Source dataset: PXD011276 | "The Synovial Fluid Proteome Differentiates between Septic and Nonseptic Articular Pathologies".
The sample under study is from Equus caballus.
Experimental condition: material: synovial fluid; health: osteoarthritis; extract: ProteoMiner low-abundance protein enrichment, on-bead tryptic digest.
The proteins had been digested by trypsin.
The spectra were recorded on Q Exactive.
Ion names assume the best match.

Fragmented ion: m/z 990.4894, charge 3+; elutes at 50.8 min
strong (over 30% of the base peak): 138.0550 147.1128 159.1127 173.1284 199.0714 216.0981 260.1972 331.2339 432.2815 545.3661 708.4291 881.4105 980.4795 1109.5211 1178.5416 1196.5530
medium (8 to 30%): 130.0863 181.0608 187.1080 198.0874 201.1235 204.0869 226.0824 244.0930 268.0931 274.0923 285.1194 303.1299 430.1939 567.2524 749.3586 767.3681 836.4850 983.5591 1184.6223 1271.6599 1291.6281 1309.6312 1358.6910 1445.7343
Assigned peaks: 147.1128 [y1]; 260.1972 [y2]; 331.2339 [y3]; 432.2815 [y4]; 545.3661 [y5]; 708.4291 [y6]; 836.4850 [y7]; 983.5591 [y8]; 1184.6223 [y10]; 1271.6599 [y11]; 1358.6910 [y12]; 1445.7343 [y13]; 187.1080 [b2]; 430.1939 [b4]; 767.3681 [b7]; 881.4105 [b8]; 980.4795 [b9]; 1109.5211 [b10]; 1196.5530 [b11]; 1309.6312 [b12]; 130.0863 [y1-NH3]; 749.3586 [b7-H2O]; 1178.5416 [b11-H2O]; 1291.6281 [b12-H2O]; 159.1127 [a2]; 173.1284 [int LS-CO]; 198.0874 [int SQ-H2O]; 201.1235 [int LS]; 216.0981 [int SQ]; 226.0824 [int NE-H2O]; 244.0930 [int NE]; 285.1194 [int SQS-H2O]; 303.1299 [int SQS]
Interpretation: SVNELSHNVESISQSSSSNFQYITALK
Posterior probability: 0.99
Close rivals: none close
Formula: C127H201N35O47
Mass error: +1.7 ppm
Matched intensity: 87%
Bonds covered: 20 of 26
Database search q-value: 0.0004
From protein: Fibrinogen beta chain (FGB, F6PH38)
Location: 130-156
Protein's organism: Equus caballus
Precursor neutral mass: 2968.446 Da
Residues the ladder does not order: S1-V2, N3-E4, L5-H7, S13-Q14, S18-N19